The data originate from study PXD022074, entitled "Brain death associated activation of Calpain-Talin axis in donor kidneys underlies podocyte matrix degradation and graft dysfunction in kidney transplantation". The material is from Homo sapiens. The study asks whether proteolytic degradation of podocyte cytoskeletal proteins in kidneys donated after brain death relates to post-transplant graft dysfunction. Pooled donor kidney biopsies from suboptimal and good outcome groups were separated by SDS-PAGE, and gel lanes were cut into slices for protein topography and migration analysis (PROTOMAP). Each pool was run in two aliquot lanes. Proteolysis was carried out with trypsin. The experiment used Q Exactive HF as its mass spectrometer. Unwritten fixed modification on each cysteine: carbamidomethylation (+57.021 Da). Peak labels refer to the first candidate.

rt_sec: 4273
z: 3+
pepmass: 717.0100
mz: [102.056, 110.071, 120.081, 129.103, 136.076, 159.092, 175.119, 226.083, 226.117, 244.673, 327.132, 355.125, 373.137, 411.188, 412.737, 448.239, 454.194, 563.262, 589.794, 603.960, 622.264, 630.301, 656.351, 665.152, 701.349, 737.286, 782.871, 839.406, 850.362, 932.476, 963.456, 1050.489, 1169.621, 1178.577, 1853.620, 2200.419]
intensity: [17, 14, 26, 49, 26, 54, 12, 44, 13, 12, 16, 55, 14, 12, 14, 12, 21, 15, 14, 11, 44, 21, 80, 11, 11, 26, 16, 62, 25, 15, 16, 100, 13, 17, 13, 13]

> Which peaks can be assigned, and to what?
175.119 -> y1, 622.264 -> y5, 737.286 -> y6, 850.362 -> y7, 963.456 -> y8, 1050.489 -> y9, 1178.577 -> y10, 589.794 -> y10++, 782.871 -> y13++, 839.406 -> y14++, 373.137 -> b3, 226.083 -> b2-H2O, 355.125 -> b3-H2O, 454.194 -> b4-H2O, 102.056 -> a1, 159.092 -> immonium W

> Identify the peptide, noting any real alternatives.
ENEVLEAWKSLLDACESR 99%

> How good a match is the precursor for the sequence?
Computed m/z 717.0125, giving -3.5 ppm error.

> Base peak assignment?
It is y9 at m/z 1050.489: the last 9 residues (SLLDACESR), charge 1+.

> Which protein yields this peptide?
Spectrin beta chain, non-erythrocytic 1 (SPTBN1, Q01082), residues 1886 to 1903.

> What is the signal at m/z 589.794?
m/z 589.794, ion y10++, the last 10 residues (KSLLDACESR), charge 2+.